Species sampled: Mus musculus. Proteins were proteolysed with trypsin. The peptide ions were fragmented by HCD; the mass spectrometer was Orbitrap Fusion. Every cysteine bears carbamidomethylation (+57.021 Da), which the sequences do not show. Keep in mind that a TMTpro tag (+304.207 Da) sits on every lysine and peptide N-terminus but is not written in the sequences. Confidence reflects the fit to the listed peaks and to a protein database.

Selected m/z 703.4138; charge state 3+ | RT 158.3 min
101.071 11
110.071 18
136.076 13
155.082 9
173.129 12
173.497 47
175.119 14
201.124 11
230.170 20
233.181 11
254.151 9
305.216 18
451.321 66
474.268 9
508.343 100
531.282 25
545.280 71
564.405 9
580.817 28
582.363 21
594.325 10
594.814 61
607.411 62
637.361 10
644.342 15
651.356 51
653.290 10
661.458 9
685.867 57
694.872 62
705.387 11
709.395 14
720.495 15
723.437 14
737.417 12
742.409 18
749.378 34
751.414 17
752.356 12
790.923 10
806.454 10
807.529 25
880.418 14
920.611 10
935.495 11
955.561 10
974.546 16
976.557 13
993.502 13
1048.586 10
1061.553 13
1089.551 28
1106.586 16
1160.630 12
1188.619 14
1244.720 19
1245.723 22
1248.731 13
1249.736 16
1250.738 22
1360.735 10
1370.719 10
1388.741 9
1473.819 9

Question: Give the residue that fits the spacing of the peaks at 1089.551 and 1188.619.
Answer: They sit 99.068 apart, and that matches valine (V) (residue mass 99.068).

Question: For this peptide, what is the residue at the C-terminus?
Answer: Residue: lysine (K).

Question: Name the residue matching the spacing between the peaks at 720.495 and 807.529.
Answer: The gap comes to 87.034. The residue that fits is serine (S), residue mass 87.032.

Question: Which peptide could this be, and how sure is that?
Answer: RDEPTGEVLSLVGK, very strong

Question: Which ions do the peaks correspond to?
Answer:
ion	m/z
y2	508.34
b7++	545.28
y1	451.32
y3	607.41
b10++	694.87
b8++	594.81
b10-H2O++	685.87
b9++	651.36
b7	1089.55
y5	807.53
b11-H2O++	742.41
cleaved tag	305.22
b11++	751.41
y4	720.50
b8	1188.62
a7	1061.55
internal LS-CO	173.13
a8	1160.63
b3	705.39
internal LS	201.12
a10	1360.74
b10-H2O	1370.72
y6	920.61
b10	1388.74

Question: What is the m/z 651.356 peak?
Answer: Assignment for m/z 651.356: b9++, i.e. the first 9 residues (RDEPTGEVL), charge 2+.

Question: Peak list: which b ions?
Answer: b3, b7, b8, b9, b10 and b11.